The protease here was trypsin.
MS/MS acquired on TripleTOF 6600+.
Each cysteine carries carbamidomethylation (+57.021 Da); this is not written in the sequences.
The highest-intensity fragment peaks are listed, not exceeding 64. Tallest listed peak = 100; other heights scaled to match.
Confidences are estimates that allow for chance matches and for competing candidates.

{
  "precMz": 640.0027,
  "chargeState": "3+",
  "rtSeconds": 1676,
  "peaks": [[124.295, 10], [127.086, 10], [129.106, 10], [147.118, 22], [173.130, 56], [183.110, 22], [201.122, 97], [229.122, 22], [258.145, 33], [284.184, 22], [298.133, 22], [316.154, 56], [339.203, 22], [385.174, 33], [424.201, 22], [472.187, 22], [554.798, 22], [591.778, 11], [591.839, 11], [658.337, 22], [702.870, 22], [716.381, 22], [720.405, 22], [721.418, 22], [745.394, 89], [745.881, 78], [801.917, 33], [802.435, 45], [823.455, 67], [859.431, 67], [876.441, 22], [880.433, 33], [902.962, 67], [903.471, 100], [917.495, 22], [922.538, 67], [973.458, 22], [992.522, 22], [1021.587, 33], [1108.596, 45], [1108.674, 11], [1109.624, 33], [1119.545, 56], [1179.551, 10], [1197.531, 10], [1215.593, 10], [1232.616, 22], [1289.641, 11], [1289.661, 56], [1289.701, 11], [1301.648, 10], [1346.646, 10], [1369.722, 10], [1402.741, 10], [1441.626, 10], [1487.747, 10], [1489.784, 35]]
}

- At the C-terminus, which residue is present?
  K = lysine.

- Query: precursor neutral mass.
  Neutral mass: 1916.986 Da; formula: (m/z − 1.00728) × 3.

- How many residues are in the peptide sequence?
  Its length is 17 residues.

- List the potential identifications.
  ISDISIGLENMLENNKK
Reliability: 0.99
Competing matches: n/a

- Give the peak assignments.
  173.130: a2, 183.110: b2-H2O, 201.122: b2, 258.145: SIG internal, 316.154: b3, 745.394: y13++, 801.917: y14++, 859.431: y15++, 902.962: y16++, 903.471: y16++ M+1, 973.458: y8-NH3, 1119.545: y9, 1215.593: y10-NH3, 1232.616: y10, 1289.661: y11, 1402.741: y12, 1489.784: y13

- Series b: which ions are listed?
  b2 and b3.

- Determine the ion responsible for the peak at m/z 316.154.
  What appears at m/z 316.154 is b3, namely the first 3 residues (ISD), charge 1+.

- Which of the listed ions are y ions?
  y9, y10, y11, y12, y13, y14, y15 and y16.